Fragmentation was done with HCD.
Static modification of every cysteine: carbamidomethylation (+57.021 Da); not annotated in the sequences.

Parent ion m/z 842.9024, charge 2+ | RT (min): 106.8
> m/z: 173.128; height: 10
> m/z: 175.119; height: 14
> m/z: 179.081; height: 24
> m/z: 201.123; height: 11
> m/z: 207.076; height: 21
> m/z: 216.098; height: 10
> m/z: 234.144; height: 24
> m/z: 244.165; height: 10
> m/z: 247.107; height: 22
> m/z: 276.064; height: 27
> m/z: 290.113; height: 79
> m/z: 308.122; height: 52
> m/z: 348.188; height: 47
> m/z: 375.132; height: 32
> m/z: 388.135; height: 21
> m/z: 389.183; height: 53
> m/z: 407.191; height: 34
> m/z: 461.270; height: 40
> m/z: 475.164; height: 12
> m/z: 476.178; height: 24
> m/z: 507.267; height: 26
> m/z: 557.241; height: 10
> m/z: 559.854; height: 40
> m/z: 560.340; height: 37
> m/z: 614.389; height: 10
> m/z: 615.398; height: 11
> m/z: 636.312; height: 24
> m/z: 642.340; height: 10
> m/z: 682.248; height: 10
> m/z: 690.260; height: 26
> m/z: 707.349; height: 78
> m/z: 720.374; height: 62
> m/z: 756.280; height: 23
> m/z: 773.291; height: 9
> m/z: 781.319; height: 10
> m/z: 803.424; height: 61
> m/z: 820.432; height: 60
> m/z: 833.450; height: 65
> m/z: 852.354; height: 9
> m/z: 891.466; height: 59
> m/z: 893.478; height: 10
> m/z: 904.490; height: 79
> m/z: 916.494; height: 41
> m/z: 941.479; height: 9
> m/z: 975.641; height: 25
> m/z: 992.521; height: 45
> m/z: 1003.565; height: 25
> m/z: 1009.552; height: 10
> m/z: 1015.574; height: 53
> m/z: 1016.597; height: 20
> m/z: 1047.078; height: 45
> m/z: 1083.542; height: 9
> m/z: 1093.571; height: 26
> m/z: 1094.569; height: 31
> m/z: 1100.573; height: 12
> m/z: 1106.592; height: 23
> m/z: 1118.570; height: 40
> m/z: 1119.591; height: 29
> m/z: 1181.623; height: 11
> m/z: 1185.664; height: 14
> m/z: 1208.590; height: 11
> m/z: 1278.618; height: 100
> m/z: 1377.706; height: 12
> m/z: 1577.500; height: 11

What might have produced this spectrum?
[Carbamyl]-YTVCDVALCVINSK
Probability: 99%
Not ruled out: n/a

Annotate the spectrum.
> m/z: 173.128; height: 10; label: int. TV-CO
> m/z: 175.119; height: 14; label: n/a
> m/z: 179.081; height: 24; label: a1
> m/z: 201.123; height: 11; label: int. TV
> m/z: 207.076; height: 21; label: b1
> m/z: 216.098; height: 10; label: n/a
> m/z: 234.144; height: 24; label: y2
> m/z: 244.165; height: 10; label: n/a
> m/z: 247.107; height: 22; label: n/a
> m/z: 276.064; height: 27; label: int. CD
> m/z: 290.113; height: 79; label: b2-H2O
> m/z: 308.122; height: 52; label: b2
> m/z: 348.188; height: 47; label: y3
> m/z: 375.132; height: 32; label: int. VCD
> m/z: 388.135; height: 21; label: n/a
> m/z: 389.183; height: 53; label: b3-H2O
> m/z: 407.191; height: 34; label: b3
> m/z: 461.270; height: 40; label: y4
> m/z: 475.164; height: 12; label: n/a
> m/z: 476.178; height: 24; label: int. TVCD
> m/z: 507.267; height: 26; label: n/a
> m/z: 557.241; height: 10; label: n/a
> m/z: 559.854; height: 40; label: n/a
> m/z: 560.340; height: 37; label: y5
> m/z: 614.389; height: 10; label: n/a
> m/z: 615.398; height: 11; label: n/a
> m/z: 636.312; height: 24; label: n/a
> m/z: 642.340; height: 10; label: n/a
> m/z: 682.248; height: 10; label: b5
> m/z: 690.260; height: 26; label: n/a
> m/z: 707.349; height: 78; label: n/a
> m/z: 720.374; height: 62; label: y6
> m/z: 756.280; height: 23; label: n/a
> m/z: 773.291; height: 9; label: n/a
> m/z: 781.319; height: 10; label: b6
> m/z: 803.424; height: 61; label: n/a
> m/z: 820.432; height: 60; label: n/a
> m/z: 833.450; height: 65; label: y7
> m/z: 852.354; height: 9; label: b7
> m/z: 891.466; height: 59; label: n/a
> m/z: 893.478; height: 10; label: n/a
> m/z: 904.490; height: 79; label: y8
> m/z: 916.494; height: 41; label: n/a
> m/z: 941.479; height: 9; label: n/a
> m/z: 975.641; height: 25; label: n/a
> m/z: 992.521; height: 45; label: n/a
> m/z: 1003.565; height: 25; label: y9
> m/z: 1009.552; height: 10; label: n/a
> m/z: 1015.574; height: 53; label: n/a
> m/z: 1016.597; height: 20; label: n/a
> m/z: 1047.078; height: 45; label: n/a
> m/z: 1083.542; height: 9; label: n/a
> m/z: 1093.571; height: 26; label: n/a
> m/z: 1094.569; height: 31; label: n/a
> m/z: 1100.573; height: 12; label: y10-H2O
> m/z: 1106.592; height: 23; label: n/a
> m/z: 1118.570; height: 40; label: y10
> m/z: 1119.591; height: 29; label: n/a
> m/z: 1181.623; height: 11; label: n/a
> m/z: 1185.664; height: 14; label: n/a
> m/z: 1208.590; height: 11; label: n/a
> m/z: 1278.618; height: 100; label: y11
> m/z: 1377.706; height: 12; label: n/a
> m/z: 1577.500; height: 11; label: n/a